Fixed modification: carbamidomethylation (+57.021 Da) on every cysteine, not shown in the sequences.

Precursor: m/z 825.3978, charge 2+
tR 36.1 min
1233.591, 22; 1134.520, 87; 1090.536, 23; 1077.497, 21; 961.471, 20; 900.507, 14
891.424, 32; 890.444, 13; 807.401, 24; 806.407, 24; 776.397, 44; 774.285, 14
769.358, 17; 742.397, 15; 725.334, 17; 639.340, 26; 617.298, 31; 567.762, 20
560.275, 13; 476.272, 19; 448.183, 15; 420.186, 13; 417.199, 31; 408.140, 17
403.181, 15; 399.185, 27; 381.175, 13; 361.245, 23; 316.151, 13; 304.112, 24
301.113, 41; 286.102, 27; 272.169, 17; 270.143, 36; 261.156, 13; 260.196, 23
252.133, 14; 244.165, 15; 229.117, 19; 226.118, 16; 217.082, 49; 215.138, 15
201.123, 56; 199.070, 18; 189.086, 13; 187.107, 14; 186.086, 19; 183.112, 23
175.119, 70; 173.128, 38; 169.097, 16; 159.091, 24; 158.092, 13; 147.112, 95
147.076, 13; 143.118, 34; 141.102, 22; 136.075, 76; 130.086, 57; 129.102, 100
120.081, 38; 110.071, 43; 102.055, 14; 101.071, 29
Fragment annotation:
147.112  y1
260.196  y2
361.245  y3
476.272  y4
639.340  y5
776.397  y6
891.424  y7
1077.497  y8
1134.520  y9
567.762  y9++
1233.591  y10
617.298  y10++
725.334  y12++
201.123  b2
417.199  b4
129.102  y1-H2O
130.086  y1-NH3
183.112  b2-H2O
270.143  b3-H2O
399.185  b4-H2O
173.128  a2
189.086  internal SE-CO
199.070  internal SE-H2O
215.138  internal TI
217.082  internal SE
229.117  internal EV
286.102  internal SSE-H2O
304.112  internal SSE
316.151  internal SEV
403.181  internal SSEV
102.055  imm. E
110.071  imm. H
136.075  imm. Y
159.091  imm. W
Candidate peptides: {"LSSEVGWN[Deamidated]HYDTIK": "near certain, 98%"}
Mods: deamidation on N8; Chemical formula: C74H108N18O25; Mass error: +4.7 ppm; Backbone bonds with an ion: 11 of 13; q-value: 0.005; Order taken from the database: L1-S2, S3-E4

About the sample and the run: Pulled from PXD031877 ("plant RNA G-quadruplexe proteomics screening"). Sample: Arabidopsis thaliana. enzyme=trypsin. The spectra were recorded on Q Exactive HF-X.